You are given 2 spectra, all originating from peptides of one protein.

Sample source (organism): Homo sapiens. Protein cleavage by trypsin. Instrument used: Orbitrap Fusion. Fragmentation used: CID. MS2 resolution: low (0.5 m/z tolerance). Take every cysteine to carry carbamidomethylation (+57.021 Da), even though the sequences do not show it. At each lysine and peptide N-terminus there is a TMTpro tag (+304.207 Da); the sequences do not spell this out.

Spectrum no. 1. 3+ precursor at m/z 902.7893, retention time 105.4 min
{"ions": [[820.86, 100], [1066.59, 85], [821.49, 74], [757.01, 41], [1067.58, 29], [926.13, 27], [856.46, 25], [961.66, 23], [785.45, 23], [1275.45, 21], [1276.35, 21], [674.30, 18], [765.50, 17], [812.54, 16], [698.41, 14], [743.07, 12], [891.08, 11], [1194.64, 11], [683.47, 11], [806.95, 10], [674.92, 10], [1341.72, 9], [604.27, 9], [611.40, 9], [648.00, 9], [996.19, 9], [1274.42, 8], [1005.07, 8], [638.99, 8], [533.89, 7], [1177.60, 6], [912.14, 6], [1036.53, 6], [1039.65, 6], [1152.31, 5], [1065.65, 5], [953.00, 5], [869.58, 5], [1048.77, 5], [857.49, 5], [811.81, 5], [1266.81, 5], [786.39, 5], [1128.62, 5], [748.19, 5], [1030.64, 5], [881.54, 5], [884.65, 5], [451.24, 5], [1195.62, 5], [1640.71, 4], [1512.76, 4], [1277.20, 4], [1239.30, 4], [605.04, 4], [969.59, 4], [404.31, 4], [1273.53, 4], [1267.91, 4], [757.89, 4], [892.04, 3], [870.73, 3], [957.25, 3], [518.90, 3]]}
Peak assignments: 404.31: b1, 451.24: y1, 518.90: b6++, 533.89: y7++, 604.27: b8++, 611.40: y2, 638.99: b9-H2O++, 648.00: b9++, 674.30: b10-H2O++, 683.47: b10++, 698.41: y3, 757.01: b11++, 785.45: y4, 786.39: y4 13C, 812.54: b4, 820.86: b12++, 856.46: y5, 857.49: y5 13C, 869.58: b13++, 881.54: b5-H2O, 926.13: b14++, 961.66: b15++, 969.59: y6, 996.19: b16-H2O++, 1005.07: b16++, 1036.53: b6, 1039.65: b17-H2O++, 1066.59: y7, 1067.58: y7 13C, 1128.62: b18++, 1152.31: y18++, 1177.60: y8-NH3, 1194.64: y8, 1195.62: y8 13C, 1341.72: y9, 1512.76: b11, 1640.71: b12
Call: VTFCSHGNSAFQPIASSCK (99%)

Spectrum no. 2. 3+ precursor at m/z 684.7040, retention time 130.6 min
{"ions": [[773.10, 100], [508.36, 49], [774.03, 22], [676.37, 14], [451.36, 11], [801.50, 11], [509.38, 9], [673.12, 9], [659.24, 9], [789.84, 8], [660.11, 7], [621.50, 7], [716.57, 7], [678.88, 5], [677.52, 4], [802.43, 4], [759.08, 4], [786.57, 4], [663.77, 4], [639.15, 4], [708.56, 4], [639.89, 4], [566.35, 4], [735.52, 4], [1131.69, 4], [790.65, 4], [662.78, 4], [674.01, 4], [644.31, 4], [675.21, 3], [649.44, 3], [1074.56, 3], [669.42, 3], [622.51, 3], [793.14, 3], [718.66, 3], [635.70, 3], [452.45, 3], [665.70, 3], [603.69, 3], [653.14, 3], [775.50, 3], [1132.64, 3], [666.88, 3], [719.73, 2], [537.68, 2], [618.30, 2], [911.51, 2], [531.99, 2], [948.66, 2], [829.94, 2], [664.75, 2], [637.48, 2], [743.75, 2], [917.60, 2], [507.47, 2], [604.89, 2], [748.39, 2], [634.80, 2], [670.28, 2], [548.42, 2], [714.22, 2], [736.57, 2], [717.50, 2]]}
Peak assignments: 451.36: y1, 452.45: y1 13C, 508.36: y2, 509.38: y2 13C, 621.50: y3, 622.51: y3 13C, 659.24: b8++, 735.52: y4, 736.57: y4 13C, 748.39: b4, 773.10: b10++, 801.50: b11++, 911.51: b5, 1074.56: b6, 1131.69: b7, 1132.64: b7 13C
Call: SVEQYYGWNIGK (99%)

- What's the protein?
  YEATS domain-containing protein 2 (YEATS2, Q9ULM3).

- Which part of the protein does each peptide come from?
  VTFCSHGNSAFQPIASSCK (417-435), SVEQYYGWNIGK (1178-1189).

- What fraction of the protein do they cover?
  2% coverage, from 31 of 1422 residues.